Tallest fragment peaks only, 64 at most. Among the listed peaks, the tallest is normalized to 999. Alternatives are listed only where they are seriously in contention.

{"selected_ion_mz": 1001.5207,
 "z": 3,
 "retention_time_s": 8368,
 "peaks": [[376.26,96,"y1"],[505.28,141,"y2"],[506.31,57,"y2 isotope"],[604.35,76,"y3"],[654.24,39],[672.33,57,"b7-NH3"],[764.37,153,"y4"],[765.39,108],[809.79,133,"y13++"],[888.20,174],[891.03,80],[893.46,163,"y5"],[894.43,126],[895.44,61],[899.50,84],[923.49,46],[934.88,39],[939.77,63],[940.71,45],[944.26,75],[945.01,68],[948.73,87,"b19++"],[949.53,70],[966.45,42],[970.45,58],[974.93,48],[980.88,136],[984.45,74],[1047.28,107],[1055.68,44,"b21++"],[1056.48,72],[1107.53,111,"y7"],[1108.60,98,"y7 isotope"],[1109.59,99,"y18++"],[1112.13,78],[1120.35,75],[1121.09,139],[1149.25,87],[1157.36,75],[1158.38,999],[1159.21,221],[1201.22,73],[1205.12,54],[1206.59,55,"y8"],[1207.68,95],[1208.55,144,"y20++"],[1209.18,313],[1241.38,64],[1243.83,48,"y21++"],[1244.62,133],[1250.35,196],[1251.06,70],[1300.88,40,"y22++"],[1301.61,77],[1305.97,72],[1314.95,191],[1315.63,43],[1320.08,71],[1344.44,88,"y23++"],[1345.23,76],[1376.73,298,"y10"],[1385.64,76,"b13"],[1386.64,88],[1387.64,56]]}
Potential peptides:
1. DSLSNATPC(cam)AVLRPSGAVVTLEC(cam)VEK(tmt) - 0.99
Mods: carbamidomethylation on C9, carbamidomethylation on C23 and a TMT 6/10/11-plex tag on K26
Calculated mass: 3001.5415 Da
Mass error: -0.4 ppm
Backbone bonds with an ion: 14 of 25
Order not shown by the fragments: D1-L3, T7-P8, C9-R13, P14-G16, A17-V18, T20-L21

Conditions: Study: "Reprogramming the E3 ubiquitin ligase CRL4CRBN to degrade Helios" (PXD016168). The specimen is from Homo sapiens. The sample: run type: fraction series; strain: Jurkat; material: cells; health: T-cell acute lymphoblastic leukemia cell line; time: 4 hours; tmt channels: vehicle (DMSO) x3, ALV1 1 µM, ALV2 1 µM; fraction: 6. The sample was digested using trypsin. Acquisition: CID on Orbitrap Fusion Lumos. Fragments were measured at unit resolution, so match them within 0.5 m/z.